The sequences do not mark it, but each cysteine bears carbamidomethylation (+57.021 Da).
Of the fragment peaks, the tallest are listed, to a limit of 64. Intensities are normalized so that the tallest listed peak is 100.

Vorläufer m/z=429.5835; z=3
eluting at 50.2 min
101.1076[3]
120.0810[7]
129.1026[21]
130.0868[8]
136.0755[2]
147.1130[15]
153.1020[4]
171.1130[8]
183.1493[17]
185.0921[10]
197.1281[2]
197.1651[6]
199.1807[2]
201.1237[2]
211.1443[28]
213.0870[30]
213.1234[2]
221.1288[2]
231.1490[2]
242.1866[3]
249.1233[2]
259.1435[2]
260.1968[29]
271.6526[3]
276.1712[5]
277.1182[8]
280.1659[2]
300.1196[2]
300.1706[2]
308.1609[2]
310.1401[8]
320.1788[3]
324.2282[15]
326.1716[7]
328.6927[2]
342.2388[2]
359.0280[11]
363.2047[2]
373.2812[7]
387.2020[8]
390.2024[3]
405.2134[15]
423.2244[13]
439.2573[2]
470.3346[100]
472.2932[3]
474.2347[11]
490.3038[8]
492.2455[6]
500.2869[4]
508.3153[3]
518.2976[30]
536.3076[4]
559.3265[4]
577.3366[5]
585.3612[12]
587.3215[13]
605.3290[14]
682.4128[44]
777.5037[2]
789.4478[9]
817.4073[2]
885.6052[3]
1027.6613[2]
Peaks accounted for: 101.1076: a1 | 120.0810: immonium F | 129.1026: y1-H2O | 130.0868: y1-NH3 | 147.1130: y1 | 183.1493: int PL-CO | 185.0921: int SP | 201.1237: int LS | 211.1443: int PL | 213.0870: int PD | 242.1866: y2-H2O | 249.1233: int FE-CO | 259.1435: b2-NH3 | 260.1968: y2 | 276.1712: b2 | 277.1182: int FE | 300.1196: int SPD | 310.1401: int PDP | 324.2282: int PLL | 326.1716: int DPL | 373.2812: y3 | 387.2020: b3-H2O | 390.2024: int FEL | 405.2134: b3 | 423.2244: int PDPL | 439.2573: int DPLL | 470.3346: y4 | 490.3038: a4 | 500.2869: b4-H2O | 518.2976: b4 | 536.3076: int PDPLL | 577.3366: a5 | 585.3612: y5 | 587.3215: b5-H2O | 605.3290: b5 | 682.4128: y6 | 817.4073: b7
Shortlist:
1. KFELSPDPLLK (confident)
Molecular formula: C61H99N13O17 | Matched intensity: 83% | Cleavages seen: 9 of 10 | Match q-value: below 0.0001 | Neutral mass: 1285.729 Da | Stretches of unproven order: K1-F2

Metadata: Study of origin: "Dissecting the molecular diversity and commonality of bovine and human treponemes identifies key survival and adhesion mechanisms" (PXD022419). Recorded for this sample: organism: Treponema phagedenis; material: cell pellet. Proteins were subjected to digestion with trypsin. Spectra from Q Exactive.